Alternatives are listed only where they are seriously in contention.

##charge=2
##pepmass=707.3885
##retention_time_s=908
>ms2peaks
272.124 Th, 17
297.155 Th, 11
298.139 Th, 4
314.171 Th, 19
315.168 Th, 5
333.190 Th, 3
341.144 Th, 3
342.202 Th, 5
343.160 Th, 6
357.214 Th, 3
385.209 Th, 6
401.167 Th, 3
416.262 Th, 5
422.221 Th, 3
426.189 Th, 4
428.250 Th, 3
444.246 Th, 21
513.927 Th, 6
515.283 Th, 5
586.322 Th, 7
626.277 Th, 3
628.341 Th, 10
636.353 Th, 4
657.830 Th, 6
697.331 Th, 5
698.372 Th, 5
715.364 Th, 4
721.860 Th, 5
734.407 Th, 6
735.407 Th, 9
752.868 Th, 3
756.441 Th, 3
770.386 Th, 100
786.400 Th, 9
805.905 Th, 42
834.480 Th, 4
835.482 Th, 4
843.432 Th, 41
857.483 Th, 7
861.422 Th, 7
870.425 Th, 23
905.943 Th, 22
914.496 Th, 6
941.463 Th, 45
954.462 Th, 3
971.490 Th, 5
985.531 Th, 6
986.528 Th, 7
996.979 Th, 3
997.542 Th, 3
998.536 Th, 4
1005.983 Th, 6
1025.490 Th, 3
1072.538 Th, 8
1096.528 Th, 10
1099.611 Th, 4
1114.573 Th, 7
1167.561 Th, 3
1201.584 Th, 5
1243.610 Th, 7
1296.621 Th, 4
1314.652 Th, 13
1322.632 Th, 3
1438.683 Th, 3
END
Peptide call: AATALETKPDGLAR
Confidence in the match: 90%
Modified residues: none
Formula: C60H104N18O21
Error: +0.1 ppm
Bond coverage: 7 of 13
Protein match: Uncharacterized protein (MXAN_4180, Q1D4R8)
Location: 233-246
Species: Myxococcus xanthus
Measured neutral mass: 1412.762 Da
Fragment annotation: b4-18 at 297.155, b4 at 315.168, b8-17^2+ at 385.209, y4 at 416.262, b5 at 428.250, y6 at 628.341, y12^2+ at 636.353, p-18^2+ at 698.372, y7 at 756.441, y8 at 857.483, y9 at 986.528, y10 at 1099.611

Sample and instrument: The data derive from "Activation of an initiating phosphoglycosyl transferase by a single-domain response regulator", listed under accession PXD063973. The material is from Myxococcus xanthus DK 1622. Conditions of this sample: strain: DK1622 background; material: cells. The proteins underwent trypsin digestion. Instrument: Orbitrap Exploris 480 (fragmentation by HCD).